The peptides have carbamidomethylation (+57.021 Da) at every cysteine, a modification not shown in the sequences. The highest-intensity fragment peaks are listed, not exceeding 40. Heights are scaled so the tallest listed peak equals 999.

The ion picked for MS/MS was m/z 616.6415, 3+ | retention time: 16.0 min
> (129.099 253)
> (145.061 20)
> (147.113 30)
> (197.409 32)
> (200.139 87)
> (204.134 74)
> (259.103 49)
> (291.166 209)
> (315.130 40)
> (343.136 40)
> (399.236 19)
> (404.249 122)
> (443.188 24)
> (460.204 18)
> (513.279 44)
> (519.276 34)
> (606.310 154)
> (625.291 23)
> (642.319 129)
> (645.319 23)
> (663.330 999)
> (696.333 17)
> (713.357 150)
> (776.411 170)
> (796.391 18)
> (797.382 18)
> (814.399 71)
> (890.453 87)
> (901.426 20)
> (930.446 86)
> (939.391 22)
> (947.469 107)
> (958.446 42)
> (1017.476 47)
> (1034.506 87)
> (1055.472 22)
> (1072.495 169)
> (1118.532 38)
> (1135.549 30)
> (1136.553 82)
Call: AKGAANEATSGNLGSDISGK
Probability: 0.99
Precursor error: +0.3 ppm
Explained intensity: 87%
Bond coverage: 17 of 19
Precursor neutral mass: 1846.903 Da
Residues the ladder does not order: A1-K2
Ions assigned: int SG (145.06); y1 (147.11); b2 (200.14); y2 (204.13); int SGN (259.10); y3 (291.17); int ANE (315.13); b5 (399.24); y4 (404.25); b6 (513.28); y5 (519.28); y6 (606.31); b7-NH3 (625.29); b7 (642.32); y7-H2O (645.32); y7 (663.33); b8-NH3 (696.33); b8 (713.36); y8 (776.41); y17^2 (796.39); b9-NH3 (797.38); b9 (814.40); y9 (890.45); b10 (901.43); y10-NH3 (930.45); y10 (947.47); b11 (958.45); y11-NH3 (1017.48); y11 (1034.51); b12-NH3 (1055.47); b12 (1072.50); y12-NH3 (1118.53); y12 (1135.55)

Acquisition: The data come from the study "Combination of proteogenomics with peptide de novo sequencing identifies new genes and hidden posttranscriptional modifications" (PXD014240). The biological material was derived from Sordaria macrospora. Experimental condition: strain: R19027 (wild type); genotype: wild type; genome: PRJNA391581; material: mycelium; time: 7 days; medium: BMM liquid medium; method: trypsin digestion, pH 8. Digestion enzyme: trypsin.